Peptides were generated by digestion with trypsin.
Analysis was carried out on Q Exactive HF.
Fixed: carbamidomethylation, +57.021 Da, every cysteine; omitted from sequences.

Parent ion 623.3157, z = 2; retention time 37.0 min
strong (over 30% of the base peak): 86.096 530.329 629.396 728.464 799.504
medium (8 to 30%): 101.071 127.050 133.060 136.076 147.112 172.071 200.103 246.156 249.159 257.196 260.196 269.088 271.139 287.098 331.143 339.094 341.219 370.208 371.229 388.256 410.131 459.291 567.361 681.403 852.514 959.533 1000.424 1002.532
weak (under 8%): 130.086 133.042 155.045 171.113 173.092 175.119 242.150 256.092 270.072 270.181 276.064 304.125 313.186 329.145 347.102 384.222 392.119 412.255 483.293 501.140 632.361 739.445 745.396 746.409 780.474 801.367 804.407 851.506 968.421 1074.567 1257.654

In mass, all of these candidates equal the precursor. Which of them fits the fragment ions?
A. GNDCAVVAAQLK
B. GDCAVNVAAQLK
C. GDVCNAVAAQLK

A, GNDCAVVAAQLK.

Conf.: 99%
Explained peaks:
* 86.10 = immonium L/I
* 101.07 = immonium Q
* 130.09 = y1-17
* 133.04 = immonium C(cam)
* 147.11 = y1
* 155.05 = b2-17
* 171.11 = int(AV)
* 172.07 = b2
* 200.10 = int(AQ)
* 242.15 = int(QL)
* 260.20 = y2
* 269.09 = b3-18
* 270.07 = b3-17
* 270.18 = int(AVV)
* 271.14 = int(AAQ)
* 276.06 = int(DC)
* 287.10 = b3
* 313.19 = int(AQL)
* 331.14 = int(CAV)
* 341.22 = int(AVVA)
* 347.10 = int(DCA)
* 370.21 = int(VAAQ)
* 371.23 = y3-17
* 384.22 = int(AAQL)
* 388.26 = y3
* 459.29 = y4
* 501.14 = b5-17
* 530.33 = y5
* 629.40 = y6
* 728.46 = y7
* 799.50 = y8
* 959.53 = y9
* 968.42 = b10-18
* 1074.57 = y10